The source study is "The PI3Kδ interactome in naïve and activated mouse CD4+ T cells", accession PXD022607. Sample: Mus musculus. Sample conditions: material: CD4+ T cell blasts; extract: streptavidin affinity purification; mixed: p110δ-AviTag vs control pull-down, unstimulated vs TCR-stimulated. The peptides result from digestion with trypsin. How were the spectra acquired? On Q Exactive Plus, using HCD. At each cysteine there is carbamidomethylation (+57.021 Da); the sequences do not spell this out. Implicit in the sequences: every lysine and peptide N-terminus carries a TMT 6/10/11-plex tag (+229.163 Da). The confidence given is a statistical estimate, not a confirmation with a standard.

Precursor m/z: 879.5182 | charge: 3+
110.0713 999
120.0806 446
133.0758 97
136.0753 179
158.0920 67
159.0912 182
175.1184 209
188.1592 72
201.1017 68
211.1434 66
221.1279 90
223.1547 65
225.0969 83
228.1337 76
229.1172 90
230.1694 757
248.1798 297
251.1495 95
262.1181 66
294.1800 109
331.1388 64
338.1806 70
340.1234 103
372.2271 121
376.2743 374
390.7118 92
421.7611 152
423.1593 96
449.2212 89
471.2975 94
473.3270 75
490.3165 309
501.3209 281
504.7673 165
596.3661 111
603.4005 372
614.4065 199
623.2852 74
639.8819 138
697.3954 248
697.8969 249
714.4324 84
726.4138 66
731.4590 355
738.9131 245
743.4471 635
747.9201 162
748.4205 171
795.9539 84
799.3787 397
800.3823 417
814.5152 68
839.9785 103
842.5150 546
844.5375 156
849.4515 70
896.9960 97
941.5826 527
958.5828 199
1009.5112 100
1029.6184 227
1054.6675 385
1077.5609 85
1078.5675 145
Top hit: TGLIEVVLHSDTIANIQLNK
Confidence: 99%
PTMs: only the fixed ones; Elemental formula: C112[13C]8H204N28[15N]2O35; Mass error: +0.5 ppm; Matched intensity: 67%; Bond coverage: 17 of 19; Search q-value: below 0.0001; Observed mass: 2635.533 Da
Fragment annotation: 110.0713: imm. H, 230.1694: tag ion, 743.4471: b5, 842.5150: b6, 941.5826: b7, 1054.6675: b8, 376.2743: y1, 603.4005: y3, 731.4590: y4, 490.3165: y2, 501.3209: b3, 697.8969: b11(2+) 13C, 697.3954: b11(2+), 738.9131: b12-H2O(2+), 1029.6184: y7, 958.5828: y6, 614.4065: b4, 748.4205: b12(2+) 13C, 747.9201: b12(2+), 844.5375: y5, 639.8819: b10(2+), 596.3661: b9(2+), 839.9785: b14(2+), 340.1234: internal HSD, 896.9960: b15(2+), 251.1495: internal LH, 229.1172: internal EV, 714.4324: y4-NH3, 225.0969: internal HS, 228.1337: internal NI, 473.3270: a3, 338.1806: internal LHS, 814.5152: a6, 223.1547: internal LH-CO